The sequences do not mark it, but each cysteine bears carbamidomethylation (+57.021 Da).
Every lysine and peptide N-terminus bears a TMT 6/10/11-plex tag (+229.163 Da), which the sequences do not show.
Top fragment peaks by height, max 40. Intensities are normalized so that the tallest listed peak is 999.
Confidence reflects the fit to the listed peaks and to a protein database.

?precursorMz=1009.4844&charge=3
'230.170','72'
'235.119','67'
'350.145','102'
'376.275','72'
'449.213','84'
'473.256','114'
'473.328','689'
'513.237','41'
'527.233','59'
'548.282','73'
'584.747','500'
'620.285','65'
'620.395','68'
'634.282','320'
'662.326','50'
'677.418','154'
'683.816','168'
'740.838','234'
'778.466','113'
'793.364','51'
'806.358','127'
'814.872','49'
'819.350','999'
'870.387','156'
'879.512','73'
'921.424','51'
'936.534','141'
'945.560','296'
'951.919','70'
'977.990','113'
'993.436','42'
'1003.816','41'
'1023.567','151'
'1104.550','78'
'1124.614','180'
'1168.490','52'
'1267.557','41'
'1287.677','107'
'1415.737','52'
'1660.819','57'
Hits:
- QDACDPHDVVNMQYTSGTTGFPK [high, 98%]
Elemental formula: C124[13C]8H202N32[15N]2O43S2
Mass error: -0.1 ppm
Explained intensity: 89%
Neutral mass: 3025.431 Da
Residues the ladder does not order: Q1-D2, A3-D5, P6-H7
Ions assigned: 230.170 (whole tag), 235.119 (internal-PH), 350.145 (internal-DPH), 376.275 (y_1), 449.213 (internal-PHDV), 473.256 (b_2), 473.328 (y_2), 527.233 (b_7++), 548.282 (internal-PHDVV), 584.747 (b_8++), 620.395 (y_3), 634.282 (b_9++), 662.326 (internal-PHDVVN), 677.418 (y_4), 683.816 (b_10++), 740.838 (b_11++), 778.466 (y_5), 806.358 (b_12++), 819.350 (b_5), 870.387 (b_13++), 879.512 (y_6), 936.534 (y_7), 951.919 (b_14++), 993.436 (b_15-H2O++), 1003.816 (prec-NH3+++), 1023.567 (y_8), 1104.550 (y_18++), 1124.614 (y_9), 1168.490 (b_8), 1267.557 (b_9), 1287.677 (y_10), 1415.737 (y_11), 1660.819 (y_13)

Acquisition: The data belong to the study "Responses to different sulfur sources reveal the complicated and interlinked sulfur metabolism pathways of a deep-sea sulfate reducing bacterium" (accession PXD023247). The sample is from Oceanidesulfovibrio marinus. The sample: run type: fraction series; strain: CS1; material: cells. The proteins were cleaved with trypsin. Measured on Q Exactive Plus (HCD).